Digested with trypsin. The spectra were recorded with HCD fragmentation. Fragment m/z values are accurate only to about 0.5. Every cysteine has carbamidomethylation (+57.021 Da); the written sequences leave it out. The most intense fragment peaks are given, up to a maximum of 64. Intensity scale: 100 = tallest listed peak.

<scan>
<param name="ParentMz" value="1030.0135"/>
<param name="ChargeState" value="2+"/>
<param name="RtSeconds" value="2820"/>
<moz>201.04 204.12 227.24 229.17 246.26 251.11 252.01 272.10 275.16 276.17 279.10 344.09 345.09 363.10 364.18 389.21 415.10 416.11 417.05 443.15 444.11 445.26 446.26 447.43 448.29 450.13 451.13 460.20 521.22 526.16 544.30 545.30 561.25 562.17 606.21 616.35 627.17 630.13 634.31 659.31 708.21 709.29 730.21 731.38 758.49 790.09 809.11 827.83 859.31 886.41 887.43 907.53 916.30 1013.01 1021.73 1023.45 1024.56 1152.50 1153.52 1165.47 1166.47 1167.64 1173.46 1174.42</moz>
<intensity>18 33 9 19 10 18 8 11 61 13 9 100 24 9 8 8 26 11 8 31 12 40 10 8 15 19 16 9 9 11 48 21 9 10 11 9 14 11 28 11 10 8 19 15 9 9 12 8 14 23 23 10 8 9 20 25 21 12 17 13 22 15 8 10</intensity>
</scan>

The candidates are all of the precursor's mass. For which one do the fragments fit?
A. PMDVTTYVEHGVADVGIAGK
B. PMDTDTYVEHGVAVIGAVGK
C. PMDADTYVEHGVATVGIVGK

Option A, PMDVTTYVEHGVADVGIAGK. Ion types: b and y; matched: 19 for A, 8 for B and 8 for C.

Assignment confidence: very strong, 99%
Ions assigned: {"201.04": "a2", "204.12": "y2", "229.17": "b2", "275.16": "y3", "344.09": "b3", "415.10": "a4", "443.15": "b4", "444.11": "b4+i", "445.26": "y5", "446.26": "y5+i", "526.16": "b5-H2O", "544.30": "y6", "545.30": "y6+i", "627.17": "b6-H2O", "659.31": "y7", "758.49": "y15²⁺ or b14²⁺", "809.11": "y16²⁺", "886.41": "y10", "1023.45": "y11", "1152.50": "y12", "1173.46": "b10"}